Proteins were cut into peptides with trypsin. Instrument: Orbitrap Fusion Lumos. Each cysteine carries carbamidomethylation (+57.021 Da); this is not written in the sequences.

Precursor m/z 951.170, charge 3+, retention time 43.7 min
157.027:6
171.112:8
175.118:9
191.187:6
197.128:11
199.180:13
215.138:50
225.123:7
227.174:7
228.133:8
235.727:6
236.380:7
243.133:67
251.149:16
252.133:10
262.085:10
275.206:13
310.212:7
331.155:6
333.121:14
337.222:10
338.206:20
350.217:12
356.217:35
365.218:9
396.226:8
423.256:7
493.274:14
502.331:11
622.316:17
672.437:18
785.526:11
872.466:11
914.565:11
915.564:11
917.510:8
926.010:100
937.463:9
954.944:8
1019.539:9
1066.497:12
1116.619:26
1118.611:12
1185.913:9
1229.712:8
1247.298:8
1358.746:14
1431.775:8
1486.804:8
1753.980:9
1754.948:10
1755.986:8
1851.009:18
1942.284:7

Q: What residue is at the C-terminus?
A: K = lysine.

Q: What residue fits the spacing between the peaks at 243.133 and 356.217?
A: Measured gap 113.084 versus residue mass 113.084: a match to leucine or isoleucine (L/I).

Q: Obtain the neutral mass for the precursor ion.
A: 2850.488 Da, found by subtracting 1.00728 from the m/z and multiplying the difference by 3.

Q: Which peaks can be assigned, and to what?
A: 926.010 is y17^2, 243.133 is b2, 215.138 is a2, 356.217 is b3, 1116.619 is y10, 338.206 is b3-H2O, 672.437 is y6, 1851.009 is y17, 622.316 is int PPGLQE, 333.121 is int ANM(ox), 493.274 is int PPGLQ, 1358.746 is y12, 275.206 is y2, 199.180 is int II-CO, 502.331 is y4, 785.526 is y7, 915.564 is y8 M+1, 914.565 is y8, 262.085 is int NM(ox), 252.133 is int PPG, 365.218 is int PPGL, 1753.980 is y16, 1229.712 is y11, 228.133 is int LN, 1486.804 is y13, 171.112 is int GL, 225.123 is b2-H2O, 227.174 is int II

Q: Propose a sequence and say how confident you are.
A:
1. EIIIANM(ox)AEPPGLQELSDEIGLNLKK - confident, 99%